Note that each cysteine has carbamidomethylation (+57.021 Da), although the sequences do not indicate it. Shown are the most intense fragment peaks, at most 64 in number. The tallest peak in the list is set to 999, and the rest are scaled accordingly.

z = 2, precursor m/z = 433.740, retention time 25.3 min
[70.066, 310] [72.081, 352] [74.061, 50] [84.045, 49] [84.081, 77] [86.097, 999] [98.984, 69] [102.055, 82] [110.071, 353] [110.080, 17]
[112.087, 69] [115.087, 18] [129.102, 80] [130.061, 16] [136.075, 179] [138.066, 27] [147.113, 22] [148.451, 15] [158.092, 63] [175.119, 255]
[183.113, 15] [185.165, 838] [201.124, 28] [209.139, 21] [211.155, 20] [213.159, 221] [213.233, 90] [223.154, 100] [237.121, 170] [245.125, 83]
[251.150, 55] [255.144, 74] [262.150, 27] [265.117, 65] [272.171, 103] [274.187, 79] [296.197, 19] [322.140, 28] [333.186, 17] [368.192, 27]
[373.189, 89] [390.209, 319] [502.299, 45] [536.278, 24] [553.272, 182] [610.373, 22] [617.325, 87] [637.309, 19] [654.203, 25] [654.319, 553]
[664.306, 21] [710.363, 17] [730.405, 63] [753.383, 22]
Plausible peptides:
#1 LVTYGASR 99%
PTMs: none; Elemental formula: C38H63N11O12; Cleavages seen: 7 of 7; Source protein: Propionyl-CoA carboxylase alpha chain, mitochondrial (DPMN_138067, A0A9D4JEA1); Residues: 423-430; Protein's organism: Dreissena polymorpha
Fragment annotation: y1 175.119, y2 262.150, y3 333.186, y4 390.209, y5 553.272, y6 654.319, y7 753.383, b2 213.159, y1-NH3 158.092, y2-NH3 245.125, y7-H2O²⁺ 368.192, b3-H2O 296.197, a2 185.165, int(VT-H2O) 183.113, int(VT) 201.124, int(TY-CO) 237.121, int(TY) 265.117, int(TYG) 322.140, immonium V 72.081, immonium T 74.061, immonium L/I 86.097, immonium R-NH3 112.087, immonium Y 136.075

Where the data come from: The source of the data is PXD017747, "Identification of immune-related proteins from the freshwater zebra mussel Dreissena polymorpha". The sample was obtained from Dreissena polymorpha. Cleavage enzyme: trypsin. Acquisition was done on Q Exactive HF.